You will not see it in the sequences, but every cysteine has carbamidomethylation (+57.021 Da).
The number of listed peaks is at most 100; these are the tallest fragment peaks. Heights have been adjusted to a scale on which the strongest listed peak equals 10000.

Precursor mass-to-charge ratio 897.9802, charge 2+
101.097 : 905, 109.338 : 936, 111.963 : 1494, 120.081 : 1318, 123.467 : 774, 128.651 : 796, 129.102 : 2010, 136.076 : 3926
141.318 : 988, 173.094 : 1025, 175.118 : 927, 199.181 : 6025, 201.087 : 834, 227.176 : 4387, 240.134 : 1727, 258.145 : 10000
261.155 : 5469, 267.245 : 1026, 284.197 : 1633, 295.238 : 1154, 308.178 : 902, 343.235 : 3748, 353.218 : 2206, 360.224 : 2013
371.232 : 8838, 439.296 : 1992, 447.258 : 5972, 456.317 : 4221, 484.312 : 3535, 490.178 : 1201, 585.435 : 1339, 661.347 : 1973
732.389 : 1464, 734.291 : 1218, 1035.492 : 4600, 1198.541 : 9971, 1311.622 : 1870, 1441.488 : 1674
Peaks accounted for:
261.155: y(3)
360.224: y(4)
447.258: y(5)
661.347: y(7)
732.389: y(8)
1035.492: y(11)
1198.541: y(12)
1311.622: y(13)
227.176: b(2)
371.232: b(4)
484.312: b(5)
129.102: y(1)-H2O
353.218: b(4)-H2O
199.181: a(2)
343.235: a(4)
456.317: a(5)
240.134: internal LSG-H2O
258.145: internal LSG
284.197: internal GLL
136.076: imm Y
Call: ILSGLLYSDTADVSVGGK
Estimated probability: 0.99
Formula: C79H131N19O28 | Calculated mass: 1793.9411 Da | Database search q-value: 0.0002 | Protein: ABC transporter ATP-binding protein/permease (TPE_1370, S5ZUK1) | Residues: 368-385

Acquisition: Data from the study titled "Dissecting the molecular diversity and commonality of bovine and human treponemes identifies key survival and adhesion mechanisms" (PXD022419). Conditions of this sample: organism: Treponema pedis; material: cell pellet. Digestion enzyme: trypsin. Instrument | Q Exactive.